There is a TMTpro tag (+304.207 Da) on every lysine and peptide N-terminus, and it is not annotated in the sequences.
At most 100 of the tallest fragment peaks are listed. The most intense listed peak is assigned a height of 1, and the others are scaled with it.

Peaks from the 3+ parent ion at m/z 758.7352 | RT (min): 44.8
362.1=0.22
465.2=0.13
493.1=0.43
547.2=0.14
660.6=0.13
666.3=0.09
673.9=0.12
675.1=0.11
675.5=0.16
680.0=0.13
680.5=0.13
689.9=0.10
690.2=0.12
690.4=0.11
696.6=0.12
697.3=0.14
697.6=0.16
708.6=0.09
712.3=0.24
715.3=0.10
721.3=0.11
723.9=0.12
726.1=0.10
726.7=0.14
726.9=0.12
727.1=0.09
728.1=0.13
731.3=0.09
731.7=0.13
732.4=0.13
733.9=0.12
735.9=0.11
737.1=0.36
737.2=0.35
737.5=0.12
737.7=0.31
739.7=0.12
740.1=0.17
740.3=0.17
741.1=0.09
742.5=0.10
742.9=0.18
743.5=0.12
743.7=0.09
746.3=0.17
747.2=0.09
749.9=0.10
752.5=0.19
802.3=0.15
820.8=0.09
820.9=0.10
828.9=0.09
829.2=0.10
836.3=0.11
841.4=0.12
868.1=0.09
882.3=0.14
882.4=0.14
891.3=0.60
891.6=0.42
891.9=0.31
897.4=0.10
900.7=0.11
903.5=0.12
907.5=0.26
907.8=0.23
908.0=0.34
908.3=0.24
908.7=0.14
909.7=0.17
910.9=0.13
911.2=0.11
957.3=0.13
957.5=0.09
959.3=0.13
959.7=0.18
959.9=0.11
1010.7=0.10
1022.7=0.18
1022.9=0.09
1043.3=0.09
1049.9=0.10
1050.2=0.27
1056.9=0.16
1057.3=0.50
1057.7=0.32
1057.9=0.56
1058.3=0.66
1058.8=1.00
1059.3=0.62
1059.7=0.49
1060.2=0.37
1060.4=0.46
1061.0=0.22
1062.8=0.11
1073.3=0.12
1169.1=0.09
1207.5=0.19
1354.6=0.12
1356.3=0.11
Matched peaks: y8 (728.1), y10 +PG (882.3), y13++ +PGG (547.2), y15 +GG (1207.5), y20++ (891.3), b1 +G (362.1), b2 +M (493.1), b6 (897.4), b15++ (802.3), b18++ +PGG (908.0), a2 (465.2)
Suggested sequence: GMPPPLR(+14.02)GGPGGPGGPGGPMGR [good, 85%] or none of these [speculative, 15%]
Calculated mass: 2273.1846 Da; Mass error: -0.4 ppm; Intensity explained: 14%; Protein match: RNA-binding protein EWS (EWSR1, Q01844); Taxon: Homo sapiens; Precursor neutral mass: 2273.184 Da; Stretches of unproven order: P3-L6, P10-G12, P13-G14, P16-G18, P19-R22

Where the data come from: Sampled organism(s): Homo sapiens. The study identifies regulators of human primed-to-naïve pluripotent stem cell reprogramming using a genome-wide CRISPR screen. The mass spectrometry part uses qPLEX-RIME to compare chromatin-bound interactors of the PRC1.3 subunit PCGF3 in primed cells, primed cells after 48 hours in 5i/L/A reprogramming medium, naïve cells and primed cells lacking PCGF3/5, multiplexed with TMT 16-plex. Sample details: material: pluripotent stem cell chromatin; extract: anti-PCGF3+5 chromatin immunoprecipitation (RIME). Enzymatic digestion was performed using trypsin. Acquisition details: instrument Orbitrap Fusion Lumos, fragmentation CID. Fragment m/z values are accurate only to about 0.5.